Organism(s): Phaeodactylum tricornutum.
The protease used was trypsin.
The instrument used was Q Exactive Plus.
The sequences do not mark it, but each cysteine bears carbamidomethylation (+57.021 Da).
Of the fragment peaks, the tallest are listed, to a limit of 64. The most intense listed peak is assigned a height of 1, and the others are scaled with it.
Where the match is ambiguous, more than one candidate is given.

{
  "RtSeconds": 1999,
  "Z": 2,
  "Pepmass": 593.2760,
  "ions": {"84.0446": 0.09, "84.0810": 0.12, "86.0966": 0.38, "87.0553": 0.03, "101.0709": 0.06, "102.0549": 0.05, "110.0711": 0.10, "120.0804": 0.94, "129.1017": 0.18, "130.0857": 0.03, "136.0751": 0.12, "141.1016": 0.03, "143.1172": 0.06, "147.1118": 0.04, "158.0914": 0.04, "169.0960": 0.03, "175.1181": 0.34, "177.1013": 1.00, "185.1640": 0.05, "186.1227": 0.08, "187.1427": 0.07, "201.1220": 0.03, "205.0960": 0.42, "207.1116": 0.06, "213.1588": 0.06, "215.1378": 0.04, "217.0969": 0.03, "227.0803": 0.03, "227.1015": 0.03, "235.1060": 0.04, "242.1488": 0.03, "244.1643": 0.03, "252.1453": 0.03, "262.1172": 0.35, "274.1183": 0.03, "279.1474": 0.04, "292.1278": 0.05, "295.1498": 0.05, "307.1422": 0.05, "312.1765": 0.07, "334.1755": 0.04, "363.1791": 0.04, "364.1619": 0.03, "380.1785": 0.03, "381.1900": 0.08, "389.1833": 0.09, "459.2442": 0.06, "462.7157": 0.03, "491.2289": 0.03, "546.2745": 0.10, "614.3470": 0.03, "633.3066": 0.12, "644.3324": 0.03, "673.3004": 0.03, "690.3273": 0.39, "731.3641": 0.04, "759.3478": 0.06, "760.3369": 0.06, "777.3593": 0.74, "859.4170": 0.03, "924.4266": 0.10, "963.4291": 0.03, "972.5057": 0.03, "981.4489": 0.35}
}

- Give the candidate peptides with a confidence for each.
    GFGFSGSSFHR [0.99]

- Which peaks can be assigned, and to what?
  175.1181 y(1), 312.1765 y(2), 459.2442 y(3), 546.2745 y(4), 633.3066 y(5), 690.3273 y(6), 777.3593 y(7), 389.1833 y(7)++, 924.4266 y(8), 462.7157 y(8)++, 981.4489 y(9), 491.2289 y(9)++, 205.0960 b(2), 262.1172 b(3), 158.0914 y(1)-NH3, 295.1498 y(2)-NH3, 673.3004 y(6)-NH3, 759.3478 y(7)-H2O, 760.3369 y(7)-NH3, 380.1785 y(7)-H2O++, 963.4291 y(9)-H2O, 177.1013 a(2), 207.1116 internal FS-CO, 217.0969 internal FS-H2O, 235.1060 internal FS, 274.1183 internal GFS-H2O, 292.1278 internal GFS, 110.0711 imm(H), 120.0804 imm(F)

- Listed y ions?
  y1, y2, y3, y4, y5, y6, y7, y8 and y9.